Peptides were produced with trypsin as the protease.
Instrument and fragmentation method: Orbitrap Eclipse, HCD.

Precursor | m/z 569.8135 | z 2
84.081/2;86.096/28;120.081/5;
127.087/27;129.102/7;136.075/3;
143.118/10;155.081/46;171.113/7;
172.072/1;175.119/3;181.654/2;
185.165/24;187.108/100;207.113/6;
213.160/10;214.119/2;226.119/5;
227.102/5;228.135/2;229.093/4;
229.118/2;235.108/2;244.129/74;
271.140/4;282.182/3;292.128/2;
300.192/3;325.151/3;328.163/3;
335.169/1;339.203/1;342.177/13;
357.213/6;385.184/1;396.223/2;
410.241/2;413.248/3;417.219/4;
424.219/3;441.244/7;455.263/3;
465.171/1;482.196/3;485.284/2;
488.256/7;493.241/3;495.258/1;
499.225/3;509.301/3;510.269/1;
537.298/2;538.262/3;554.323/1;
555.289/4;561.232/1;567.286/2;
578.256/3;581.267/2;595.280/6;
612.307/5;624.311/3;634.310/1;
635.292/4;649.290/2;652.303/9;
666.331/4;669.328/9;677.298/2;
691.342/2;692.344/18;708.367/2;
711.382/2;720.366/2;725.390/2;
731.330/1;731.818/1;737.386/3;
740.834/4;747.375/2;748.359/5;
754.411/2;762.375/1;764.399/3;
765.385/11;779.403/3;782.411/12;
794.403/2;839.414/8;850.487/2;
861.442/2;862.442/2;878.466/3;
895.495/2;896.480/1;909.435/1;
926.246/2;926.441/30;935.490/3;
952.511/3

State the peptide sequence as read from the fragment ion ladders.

Neutral mass 1137.612 Da (precursor m/z 569.8135, 2+).

Take water plus a proton (19.018) as the start and read the y series from the C-terminus:
y2 187.108: +168.090 = a gap that fits A + P (order open)
y3 244.129: +57.021 = G
y4 357.213: +113.084 = L/I
Whole peptide (MH+) minus the last y ion: 781.41 = a stretch that the mass alone does not identify

b series (read from the N-terminus; start 1.007, a proton):
b2 171.113: +170.106 = a gap that fits A + V, or G + L/I (order open)
b3 228.135: +57.022 = G
b4 342.177: +114.042 = N
b5 441.244: +99.067 = V
b6 555.289: +114.045 = N
b7 669.328: +114.039 = N
b8 782.411: +113.083 = L/I
b9 895.495: +113.084 = L/I
b10 952.511: +57.016 = G
MH+ - H2O - last b ion: 168.10 = a gap that fits A + P (order open)

These singly charged ions give only part of the sequence: [170.106]GNVNNLLG[168.090]. Mass does not tell L from I, so L stands for either.

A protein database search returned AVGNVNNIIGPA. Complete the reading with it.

170.106: AV, 170.106 by calculation
168.090: PA, 168.090 by calculation
Its calculated mass is 1137.614 Da, and the precursor gives 1137.612.

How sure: 99%
Fragment assignments: 86.096 Imm-L/I, 127.087 GP-28 internal, 143.118 a2, 155.081 GP internal, 171.113 b2, 172.072 GN internal, 187.108 y2, 214.119 NV internal, 226.119 y3-18, 228.135 b3, 229.093 NN internal, 244.129 y3, 271.140 VGN internal, 325.151 b4-17, 328.163 NVN internal, 339.203 y4-18, 342.177 b4, 357.213 y4, 385.184 GNVN internal, 413.248 a5, 424.219 b5-17, 441.244 b5, 455.263 NNII internal, 538.262 b6-17, 555.289 b6, 652.303 b7-17, 669.328 b7, 764.399 b8-18, 765.385 b8-17, 782.411 b8, 878.466 b9-17, 895.495 b9, 935.490 b10-17, 952.511 b10